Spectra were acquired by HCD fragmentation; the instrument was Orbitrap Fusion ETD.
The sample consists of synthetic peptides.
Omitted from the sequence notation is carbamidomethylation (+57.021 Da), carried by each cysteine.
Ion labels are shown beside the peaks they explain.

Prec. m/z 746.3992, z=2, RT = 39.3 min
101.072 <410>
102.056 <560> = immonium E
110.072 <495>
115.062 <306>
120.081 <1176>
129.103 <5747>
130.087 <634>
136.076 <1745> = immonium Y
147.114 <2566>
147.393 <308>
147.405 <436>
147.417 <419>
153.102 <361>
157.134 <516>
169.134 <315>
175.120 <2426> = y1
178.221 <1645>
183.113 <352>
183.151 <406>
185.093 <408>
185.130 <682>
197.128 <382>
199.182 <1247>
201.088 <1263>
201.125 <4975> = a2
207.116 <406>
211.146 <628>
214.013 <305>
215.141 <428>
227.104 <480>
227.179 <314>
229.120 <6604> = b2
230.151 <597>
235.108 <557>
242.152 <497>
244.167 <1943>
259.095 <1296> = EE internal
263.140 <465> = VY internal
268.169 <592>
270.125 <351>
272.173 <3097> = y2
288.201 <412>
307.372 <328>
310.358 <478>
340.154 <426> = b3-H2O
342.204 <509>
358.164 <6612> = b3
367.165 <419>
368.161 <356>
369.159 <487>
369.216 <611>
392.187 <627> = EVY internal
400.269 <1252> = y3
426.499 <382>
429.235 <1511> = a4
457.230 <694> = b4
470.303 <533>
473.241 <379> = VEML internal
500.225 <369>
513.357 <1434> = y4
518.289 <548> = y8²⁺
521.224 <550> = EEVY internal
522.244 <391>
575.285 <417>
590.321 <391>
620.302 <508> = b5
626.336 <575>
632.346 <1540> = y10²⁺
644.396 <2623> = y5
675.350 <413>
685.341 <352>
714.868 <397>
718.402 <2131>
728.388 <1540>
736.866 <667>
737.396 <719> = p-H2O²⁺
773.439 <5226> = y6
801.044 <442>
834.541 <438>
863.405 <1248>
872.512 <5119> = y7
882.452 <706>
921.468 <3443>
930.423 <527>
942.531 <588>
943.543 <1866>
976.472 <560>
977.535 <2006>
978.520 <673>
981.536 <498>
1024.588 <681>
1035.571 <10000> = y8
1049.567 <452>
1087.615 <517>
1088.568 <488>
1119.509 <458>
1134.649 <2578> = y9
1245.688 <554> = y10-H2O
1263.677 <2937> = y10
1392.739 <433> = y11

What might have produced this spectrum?
- VEEVYVEMLKPR - almost certain

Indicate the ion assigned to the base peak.
At m/z 1035.571 the ion is y8, which denotes the last 8 residues (YVEMLKPR), charge 1+.

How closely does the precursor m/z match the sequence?
The m/z should be 746.3974 in theory, so the error is +2.4 ppm.

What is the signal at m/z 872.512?
The ion observed at m/z 872.512 is y7. It represents the last 7 residues (VEMLKPR), charge 1+.

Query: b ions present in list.
b2, b3, b4 and b5.